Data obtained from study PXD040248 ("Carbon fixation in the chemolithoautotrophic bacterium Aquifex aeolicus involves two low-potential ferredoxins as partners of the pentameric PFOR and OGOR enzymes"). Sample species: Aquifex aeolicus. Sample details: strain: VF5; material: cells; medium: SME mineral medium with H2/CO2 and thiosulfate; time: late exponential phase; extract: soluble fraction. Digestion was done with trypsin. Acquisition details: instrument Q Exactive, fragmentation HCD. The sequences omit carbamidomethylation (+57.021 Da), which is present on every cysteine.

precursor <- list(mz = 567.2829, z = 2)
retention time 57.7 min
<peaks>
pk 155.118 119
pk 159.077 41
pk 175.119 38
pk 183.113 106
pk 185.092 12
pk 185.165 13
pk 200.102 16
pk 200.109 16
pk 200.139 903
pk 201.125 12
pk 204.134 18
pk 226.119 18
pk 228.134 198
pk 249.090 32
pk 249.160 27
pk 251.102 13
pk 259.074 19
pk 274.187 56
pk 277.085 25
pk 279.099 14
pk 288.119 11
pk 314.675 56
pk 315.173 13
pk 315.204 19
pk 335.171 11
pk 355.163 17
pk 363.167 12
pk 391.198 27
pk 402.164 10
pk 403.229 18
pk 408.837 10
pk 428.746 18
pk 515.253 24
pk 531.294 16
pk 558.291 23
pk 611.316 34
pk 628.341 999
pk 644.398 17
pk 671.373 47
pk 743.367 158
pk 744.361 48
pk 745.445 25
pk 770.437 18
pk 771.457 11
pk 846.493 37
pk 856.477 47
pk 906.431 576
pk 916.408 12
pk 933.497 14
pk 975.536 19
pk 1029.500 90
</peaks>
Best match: NIYDPQEVR, confident
PTMs: none; Mass error: -0.0 ppm; Cleavages seen: 6 of 8; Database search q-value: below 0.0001; Source protein: UDP-glucose 6-dehydrogenase (nsd, O66443); Protein's organism: Aquifex aeolicus; Residues the ladder does not order: N1-I2, P5-Q6
Assigned peaks:
<peaks>
pk 155.118 119 "?"
pk 159.077 41 "?"
pk 175.119 38 "y1"
pk 183.113 106 "?"
pk 185.092 12 "?"
pk 185.165 13 "?"
pk 200.102 16 "?"
pk 200.109 16 "?"
pk 200.139 903 "a2"
pk 201.125 12 "?"
pk 204.134 18 "?"
pk 226.119 18 "internal PQ"
pk 228.134 198 "b2"
pk 249.090 32 "?"
pk 249.160 27 "?"
pk 251.102 13 "internal YD-CO"
pk 259.074 19 "?"
pk 274.187 56 "y2"
pk 277.085 25 "?"
pk 279.099 14 "internal YD"
pk 288.119 11 "?"
pk 314.675 56 "y5^2+"
pk 315.173 13 "?"
pk 315.204 19 "?"
pk 335.171 11 "?"
pk 355.163 17 "internal PQE"
pk 363.167 12 "?"
pk 391.198 27 "b3"
pk 402.164 10 "?"
pk 403.229 18 "y3"
pk 408.837 10 "?"
pk 428.746 18 "?"
pk 515.253 24 "?"
pk 531.294 16 "?"
pk 558.291 23 "?"
pk 611.316 34 "y5-NH3"
pk 628.341 999 "y5"
pk 644.398 17 "?"
pk 671.373 47 "?"
pk 743.367 158 "y6"
pk 744.361 48 "?"
pk 745.445 25 "?"
pk 770.437 18 "?"
pk 771.457 11 "?"
pk 846.493 37 "?"
pk 856.477 47 "?"
pk 906.431 576 "y7"
pk 916.408 12 "?"
pk 933.497 14 "?"
pk 975.536 19 "?"
pk 1029.500 90 "?"
</peaks>